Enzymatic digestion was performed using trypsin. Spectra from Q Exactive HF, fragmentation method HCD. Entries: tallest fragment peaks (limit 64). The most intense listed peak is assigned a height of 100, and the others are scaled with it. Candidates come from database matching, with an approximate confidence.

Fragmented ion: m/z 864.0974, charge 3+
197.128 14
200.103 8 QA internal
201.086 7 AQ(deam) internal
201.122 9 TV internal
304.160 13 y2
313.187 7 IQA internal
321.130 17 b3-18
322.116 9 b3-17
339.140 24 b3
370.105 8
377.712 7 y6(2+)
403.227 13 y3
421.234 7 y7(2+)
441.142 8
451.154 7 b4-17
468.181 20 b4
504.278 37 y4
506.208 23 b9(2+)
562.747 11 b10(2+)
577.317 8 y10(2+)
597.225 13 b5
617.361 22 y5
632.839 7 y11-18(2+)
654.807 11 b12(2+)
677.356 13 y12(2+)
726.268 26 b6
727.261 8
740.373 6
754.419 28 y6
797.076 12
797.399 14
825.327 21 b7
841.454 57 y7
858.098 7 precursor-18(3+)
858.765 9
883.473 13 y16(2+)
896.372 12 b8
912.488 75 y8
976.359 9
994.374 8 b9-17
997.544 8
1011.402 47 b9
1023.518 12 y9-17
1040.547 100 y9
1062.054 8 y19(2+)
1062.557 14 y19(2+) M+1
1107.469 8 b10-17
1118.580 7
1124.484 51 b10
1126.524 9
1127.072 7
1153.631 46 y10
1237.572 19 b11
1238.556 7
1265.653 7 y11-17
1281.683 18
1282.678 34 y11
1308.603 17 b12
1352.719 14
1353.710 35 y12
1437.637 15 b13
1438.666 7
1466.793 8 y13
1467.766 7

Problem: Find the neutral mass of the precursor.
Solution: Result 2589.270 Da; calc: (m/z − 1.00728) × 3.

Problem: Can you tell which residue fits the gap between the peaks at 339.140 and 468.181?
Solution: For a gap of 129.041, the match is glutamate (E), with residue mass 129.043.

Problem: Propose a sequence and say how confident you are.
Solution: {"SNHEEEVADLLAQ(deam)IQASHITVER": "99%"}

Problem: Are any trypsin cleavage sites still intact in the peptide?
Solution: None present.

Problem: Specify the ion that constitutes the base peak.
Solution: That's y9 at m/z 1040.547, in other words the last 9 residues (QASHITVER), charge 1+.